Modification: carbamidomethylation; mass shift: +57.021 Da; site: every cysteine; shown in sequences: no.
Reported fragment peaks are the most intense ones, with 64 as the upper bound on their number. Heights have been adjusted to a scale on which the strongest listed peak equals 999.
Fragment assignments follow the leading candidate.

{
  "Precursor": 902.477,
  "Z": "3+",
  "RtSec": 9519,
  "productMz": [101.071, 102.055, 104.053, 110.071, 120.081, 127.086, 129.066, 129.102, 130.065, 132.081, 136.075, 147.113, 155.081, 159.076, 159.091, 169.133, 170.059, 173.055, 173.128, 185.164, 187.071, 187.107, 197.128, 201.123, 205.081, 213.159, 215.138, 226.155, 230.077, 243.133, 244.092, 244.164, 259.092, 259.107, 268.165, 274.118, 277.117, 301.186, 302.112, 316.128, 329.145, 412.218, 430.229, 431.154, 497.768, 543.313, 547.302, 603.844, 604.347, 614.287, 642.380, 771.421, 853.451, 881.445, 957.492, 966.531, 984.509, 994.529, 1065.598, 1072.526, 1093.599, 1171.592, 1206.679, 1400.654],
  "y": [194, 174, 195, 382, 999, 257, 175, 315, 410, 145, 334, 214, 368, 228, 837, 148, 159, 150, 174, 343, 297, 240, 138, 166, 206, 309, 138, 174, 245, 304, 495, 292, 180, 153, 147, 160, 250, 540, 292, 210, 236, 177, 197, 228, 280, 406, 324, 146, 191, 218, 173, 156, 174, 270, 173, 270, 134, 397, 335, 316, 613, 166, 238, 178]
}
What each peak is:
147.113 → y1 +K
244.164 → y2 +P
301.186 → y3 +G
430.229 → y4 +E
543.313 → y5 +L
642.380 → y6 +V
771.421 → y7 +E
957.492 → y8 +W
1072.526 → y9 +D
1171.592 → y10 +V
1400.654 → y12 +ND
173.055 → b2 +DG
614.287 → b6
881.445 → b9 +PGI
994.529 → b10 +L
497.768 → b10++
1093.599 → b11 +V
547.302 → b11++
1206.679 → b12 +L
603.844 → b12++
129.102 → y1-H2O
226.155 → y2-H2O
412.218 → y4-H2O
853.451 → a9
966.531 → a10
1065.598 → a11
244.092 → internal GEG
268.165 → internal PGI
329.145 → internal VND
431.154 → internal DWE
102.055 → Imm-E
159.091 → Imm-W
604.347 → b12++ M+1
Peptide: DGEGVRPGILVLVNDVDWEVLEGPK, probability 0.99
Modified residues: none
Formula: C121H193N31O39
Explained intensity: 54%
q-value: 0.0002
Order not shown by the fragments: D1-G2, E3-R6, P7-I9, N14-D15

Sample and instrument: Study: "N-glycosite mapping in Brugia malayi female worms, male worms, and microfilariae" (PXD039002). Sample: Brugia malayi. enzyme=trypsin. Instrument: Q Exactive; fragmentation: HCD.